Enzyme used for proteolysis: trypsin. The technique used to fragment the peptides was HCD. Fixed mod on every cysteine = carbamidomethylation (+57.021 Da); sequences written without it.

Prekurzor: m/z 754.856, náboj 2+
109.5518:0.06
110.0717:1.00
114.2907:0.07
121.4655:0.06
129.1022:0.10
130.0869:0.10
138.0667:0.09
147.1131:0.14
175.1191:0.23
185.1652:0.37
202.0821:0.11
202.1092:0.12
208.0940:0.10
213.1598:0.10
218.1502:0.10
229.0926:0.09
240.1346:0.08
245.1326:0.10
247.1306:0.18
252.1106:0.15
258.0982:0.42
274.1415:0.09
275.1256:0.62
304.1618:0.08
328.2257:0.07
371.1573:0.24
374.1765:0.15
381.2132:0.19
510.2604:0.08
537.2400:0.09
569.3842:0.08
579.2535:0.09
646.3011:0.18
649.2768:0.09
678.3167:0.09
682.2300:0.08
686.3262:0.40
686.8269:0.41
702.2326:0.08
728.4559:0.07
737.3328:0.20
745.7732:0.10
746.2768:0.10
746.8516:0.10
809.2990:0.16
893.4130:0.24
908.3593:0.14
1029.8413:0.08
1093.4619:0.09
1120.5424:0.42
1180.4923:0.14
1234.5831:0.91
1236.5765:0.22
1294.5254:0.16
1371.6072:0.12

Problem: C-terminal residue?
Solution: R, that is, arginine.

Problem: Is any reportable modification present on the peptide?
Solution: Negative.

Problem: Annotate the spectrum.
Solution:
immonium H	110.0717
y1	175.1191
internal GSG	202.0821
internal NGG	229.0926
a2	247.1306
internal HN	252.1106
b2	275.1256
y2	304.1618
b3-H2O	371.1573
y5	579.2535
y14²⁺	686.3262
y14²⁺ iso1	686.8269
y9	893.4130
y12	1120.5424
y13	1234.5831

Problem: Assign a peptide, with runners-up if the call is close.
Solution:
1. HHNGGIGSGISMGER: 99%

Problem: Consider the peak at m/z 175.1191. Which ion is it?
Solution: It is y1 at m/z 175.1191: the last residue (R), charge 1+.